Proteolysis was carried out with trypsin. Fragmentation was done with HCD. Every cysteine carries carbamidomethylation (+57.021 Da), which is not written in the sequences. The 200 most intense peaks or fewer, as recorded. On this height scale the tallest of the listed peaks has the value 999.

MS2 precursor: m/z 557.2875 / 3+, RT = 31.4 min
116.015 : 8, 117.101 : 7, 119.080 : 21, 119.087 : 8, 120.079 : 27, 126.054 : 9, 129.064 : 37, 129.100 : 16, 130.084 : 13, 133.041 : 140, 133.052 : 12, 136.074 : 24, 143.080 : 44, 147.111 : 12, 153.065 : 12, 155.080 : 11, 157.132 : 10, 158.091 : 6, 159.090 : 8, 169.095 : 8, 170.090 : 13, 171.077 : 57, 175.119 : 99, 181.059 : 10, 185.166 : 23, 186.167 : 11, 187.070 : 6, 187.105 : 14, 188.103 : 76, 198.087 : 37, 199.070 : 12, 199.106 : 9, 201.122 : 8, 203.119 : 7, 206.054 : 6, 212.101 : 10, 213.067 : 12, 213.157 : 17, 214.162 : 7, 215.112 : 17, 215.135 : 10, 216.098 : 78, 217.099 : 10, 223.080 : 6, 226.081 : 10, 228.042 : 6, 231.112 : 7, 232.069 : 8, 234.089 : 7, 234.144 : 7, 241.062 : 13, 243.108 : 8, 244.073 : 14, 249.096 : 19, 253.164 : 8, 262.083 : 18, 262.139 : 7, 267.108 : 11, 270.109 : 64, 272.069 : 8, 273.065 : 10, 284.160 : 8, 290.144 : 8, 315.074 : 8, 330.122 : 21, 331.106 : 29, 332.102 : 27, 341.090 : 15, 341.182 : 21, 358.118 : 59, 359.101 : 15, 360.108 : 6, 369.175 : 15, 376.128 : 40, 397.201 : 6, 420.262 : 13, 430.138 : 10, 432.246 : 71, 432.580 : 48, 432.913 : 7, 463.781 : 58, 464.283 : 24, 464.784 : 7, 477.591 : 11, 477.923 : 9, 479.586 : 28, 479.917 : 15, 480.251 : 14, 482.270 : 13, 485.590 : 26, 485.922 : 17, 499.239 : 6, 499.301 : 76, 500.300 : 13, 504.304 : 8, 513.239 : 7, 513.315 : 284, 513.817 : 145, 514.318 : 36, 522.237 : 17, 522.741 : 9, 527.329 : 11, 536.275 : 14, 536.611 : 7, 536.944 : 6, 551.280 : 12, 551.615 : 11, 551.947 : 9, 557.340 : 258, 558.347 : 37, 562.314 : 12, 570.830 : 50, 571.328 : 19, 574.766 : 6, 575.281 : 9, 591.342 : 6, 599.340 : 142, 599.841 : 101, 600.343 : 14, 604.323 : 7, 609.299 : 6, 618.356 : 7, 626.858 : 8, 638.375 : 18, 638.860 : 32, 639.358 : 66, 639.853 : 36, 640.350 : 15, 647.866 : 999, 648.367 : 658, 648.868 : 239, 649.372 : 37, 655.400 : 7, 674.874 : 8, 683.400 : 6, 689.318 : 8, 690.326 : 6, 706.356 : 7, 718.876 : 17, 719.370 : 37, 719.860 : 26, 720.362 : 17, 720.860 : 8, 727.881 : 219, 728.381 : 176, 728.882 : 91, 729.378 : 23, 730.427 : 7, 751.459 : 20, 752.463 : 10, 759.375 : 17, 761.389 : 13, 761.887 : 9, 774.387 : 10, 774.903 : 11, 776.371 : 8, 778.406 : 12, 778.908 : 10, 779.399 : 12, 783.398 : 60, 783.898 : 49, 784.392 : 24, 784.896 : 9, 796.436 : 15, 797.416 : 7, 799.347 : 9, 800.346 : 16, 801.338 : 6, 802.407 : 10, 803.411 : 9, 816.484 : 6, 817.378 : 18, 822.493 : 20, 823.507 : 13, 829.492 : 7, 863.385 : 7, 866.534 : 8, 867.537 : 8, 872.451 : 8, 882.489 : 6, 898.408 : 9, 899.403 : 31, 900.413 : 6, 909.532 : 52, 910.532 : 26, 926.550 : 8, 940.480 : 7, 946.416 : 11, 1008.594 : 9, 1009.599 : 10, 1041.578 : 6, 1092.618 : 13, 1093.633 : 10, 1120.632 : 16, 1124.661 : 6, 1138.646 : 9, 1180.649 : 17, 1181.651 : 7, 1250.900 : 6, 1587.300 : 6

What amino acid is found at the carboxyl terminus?
R (arginine).

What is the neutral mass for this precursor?
First m/z − 1.00728, then × 3: 1668.841 Da.

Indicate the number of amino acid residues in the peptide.
Length: 16 residues.

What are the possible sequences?
NTCPGDVSALRPGGIR
Assignment confidence: high

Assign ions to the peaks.
155.080 internal PG; 158.091 y1-NH3; 175.119 y1; 188.103 a2; 198.087 b2-H2O; 199.070 b2-NH3; 212.101 internal PGG; 216.098 b2; 270.109 internal PGD; 358.118 b3-H2O; 359.101 b3-NH3; 360.108 b3-NH3 M+1; 369.175 internal PGDV; 376.128 b3; 420.262 y8^2; 430.138 internal CPGD; 432.246 y13^3; 432.580 y13^3 M+1; 432.913 y13^3 M+2; 463.781 y9^2; 464.283 y9^2 M+1; 464.784 y9^2 M+2; 482.270 y5-NH3; 485.590 y14^3; 485.922 y14^3 M+1; 499.301 y5; 500.300 y5 M+1; 513.315 y10^2; 513.817 y10^2 M+1; 514.318 y10^2 M+2; 551.280 prec-H2O^3; 551.615 prec-H2O^3 M+1; 551.947 prec-H2O^3 M+2; 562.314 y11-NH3^2; 570.830 y11^2; 571.328 y11^2 M+1; 599.340 y12^2; 599.841 y12^2 M+1; 600.343 y12^2 M+2; 638.375 y6-NH3; 638.860 y13-H2O^2; 639.358 y13-NH3^2; 639.853 y13-NH3^2 M+1; 640.350 y13-NH3^2 M+2; 647.866 y13^2; 648.367 y13^2 M+1; 648.868 y13^2 M+2; 649.372 y13^2 M+3; 655.400 y6; 718.876 y14-H2O^2; 719.370 y14-NH3^2; 727.881 y14^2; 728.381 y14^2 M+1; 728.882 y14^2 M+2; 729.378 y14^2 M+3; 751.459 y7-NH3; 752.463 y7-NH3 M+1; 778.406 y15^2; 778.908 y15^2 M+1; 822.493 y8-NH3; 909.532 y9-NH3; 910.532 y9-NH3 M+1; 926.550 y9; 1008.594 y10-NH3; 1009.599 y10-NH3 M+1; 1180.649 y12-NH3; 1181.651 y12-NH3 M+1